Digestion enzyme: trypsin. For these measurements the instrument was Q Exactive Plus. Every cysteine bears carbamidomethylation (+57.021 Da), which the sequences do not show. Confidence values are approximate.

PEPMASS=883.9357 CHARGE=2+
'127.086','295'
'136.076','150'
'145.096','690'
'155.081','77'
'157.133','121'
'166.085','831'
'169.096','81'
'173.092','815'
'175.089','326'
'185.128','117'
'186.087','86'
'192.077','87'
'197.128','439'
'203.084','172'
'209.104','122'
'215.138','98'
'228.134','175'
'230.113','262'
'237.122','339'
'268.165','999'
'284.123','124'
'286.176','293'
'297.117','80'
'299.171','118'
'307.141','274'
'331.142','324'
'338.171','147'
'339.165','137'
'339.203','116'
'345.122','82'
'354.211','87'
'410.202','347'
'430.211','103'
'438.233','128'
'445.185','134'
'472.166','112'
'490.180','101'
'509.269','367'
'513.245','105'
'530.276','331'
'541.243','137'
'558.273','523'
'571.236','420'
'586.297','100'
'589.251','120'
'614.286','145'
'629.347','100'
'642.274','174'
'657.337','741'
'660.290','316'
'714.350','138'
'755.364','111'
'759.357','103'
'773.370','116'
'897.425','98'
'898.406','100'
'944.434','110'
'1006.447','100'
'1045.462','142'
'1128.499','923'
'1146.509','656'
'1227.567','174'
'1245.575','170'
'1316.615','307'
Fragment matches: 166.085 = y1 +F; 237.122 = y2 +A; 338.171 = y3 +T; 203.084 = b2 +AM; 331.142 = b3 +Q; 445.185 = b5 +GG; 558.273 = b6 +L; 657.337 = b7 +V; 714.350 = b8 +G; 1045.462 = b11 +SDE; 1146.509 = b12 +T; 1245.575 = b13 +V; 1316.615 = b14 +A; 541.243 = b6-NH3; 898.406 = b10-H2O; 1128.499 = b12-H2O; 1227.567 = b13-H2O; 175.089 = a2; 530.276 = a6; 629.347 = a7; 228.134 = int(GGL); 268.165 = int(ALT-H2O); 286.176 = int(ALT)
Putative peptide: AMQGGLVGSDETVALTAF
Est. probability: 0.99
Also possible: none in contention
Theoretical neutral mass: 1765.8557 Da; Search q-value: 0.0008; Residues the ladder does not order: A1-M2, S9-E11